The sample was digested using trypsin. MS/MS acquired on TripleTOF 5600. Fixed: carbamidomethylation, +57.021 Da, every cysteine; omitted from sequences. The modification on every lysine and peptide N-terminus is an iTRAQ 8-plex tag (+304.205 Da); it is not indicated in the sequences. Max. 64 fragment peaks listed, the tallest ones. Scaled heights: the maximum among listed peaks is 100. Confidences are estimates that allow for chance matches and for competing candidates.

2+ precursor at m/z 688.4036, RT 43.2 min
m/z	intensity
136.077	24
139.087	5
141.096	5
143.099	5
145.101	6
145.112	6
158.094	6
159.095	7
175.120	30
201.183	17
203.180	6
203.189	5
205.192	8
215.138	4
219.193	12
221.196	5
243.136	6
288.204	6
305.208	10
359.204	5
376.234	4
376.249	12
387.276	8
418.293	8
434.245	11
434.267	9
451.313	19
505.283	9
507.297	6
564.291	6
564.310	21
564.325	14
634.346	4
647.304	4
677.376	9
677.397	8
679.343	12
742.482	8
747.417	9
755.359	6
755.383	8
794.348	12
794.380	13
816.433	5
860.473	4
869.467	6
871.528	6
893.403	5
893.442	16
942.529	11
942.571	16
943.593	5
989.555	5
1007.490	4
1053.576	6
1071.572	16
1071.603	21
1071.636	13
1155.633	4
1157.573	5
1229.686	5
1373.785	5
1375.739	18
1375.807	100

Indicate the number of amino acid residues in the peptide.
It contains 9 residues.

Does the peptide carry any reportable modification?
Modifications to report: none.

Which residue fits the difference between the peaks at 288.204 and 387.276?
A difference of 99.072 is observed; it matches valine (V), residue mass 99.068.

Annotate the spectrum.
175.120 y(1) +R, 288.204 y(2) +L, 387.276 y(3) +V, 742.482 y(6) +ILE, 871.528 y(7) +E, 942.571 y(8) +A, 505.283 b(2) +EA, 634.346 b(3) +E, 747.417 b(4) +I, 989.555 b(6) +LE, 158.094 y(1)-NH3

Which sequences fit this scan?
EAEILEVLR
ID confidence: 0.99

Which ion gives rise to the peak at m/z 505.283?
The peak at m/z 505.283 is b(2): the first 2 residues (EA), charge 1+.

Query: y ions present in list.
y1, y2, y3, y6, y7 and y8.